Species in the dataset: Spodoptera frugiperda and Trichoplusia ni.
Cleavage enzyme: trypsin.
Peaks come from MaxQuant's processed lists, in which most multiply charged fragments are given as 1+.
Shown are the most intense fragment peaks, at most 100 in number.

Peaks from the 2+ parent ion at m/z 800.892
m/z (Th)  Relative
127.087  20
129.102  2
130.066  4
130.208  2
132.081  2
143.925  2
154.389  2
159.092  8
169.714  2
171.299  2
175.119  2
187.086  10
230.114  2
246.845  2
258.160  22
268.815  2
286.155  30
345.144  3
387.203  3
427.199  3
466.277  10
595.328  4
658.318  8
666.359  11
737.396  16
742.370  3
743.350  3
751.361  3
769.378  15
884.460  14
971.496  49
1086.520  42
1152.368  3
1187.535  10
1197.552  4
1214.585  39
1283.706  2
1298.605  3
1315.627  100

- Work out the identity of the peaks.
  {"466.277": "y_3", "595.328": "y_4", "666.359": "y_5", "737.396": "y_6", "884.460": "y_7", "971.496": "y_8", "1086.520": "y_9", "1214.585": "y_10", "1315.627": "y_11", "658.318": "y_11^2", "751.361": "y_12^2", "286.155": "b_2", "387.203": "b_3", "129.102": "y_1-18", "1197.552": "y_10-17", "1298.605": "y_11-17", "258.160": "a_2", "230.114": "int. TQ", "345.144": "int. TQD", "159.092": "immonium W"}

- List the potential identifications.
  VWTQDSFAAEYRK
Posterior probability: 0.99

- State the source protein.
  Rab proteins geranylgeranyltransferase component A (LOC113508531, A0A7E5X2K3, Trichoplusia ni), residues 108 to 120.

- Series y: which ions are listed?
  y3, y4, y5, y6, y7, y8, y9, y10, y11 and y12.

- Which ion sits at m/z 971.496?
  Ion: y_8. m/z: 971.496. Corresponds to the last 8 residues (SFAAEYRK), charge 1+.

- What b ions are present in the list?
  b2 and b3.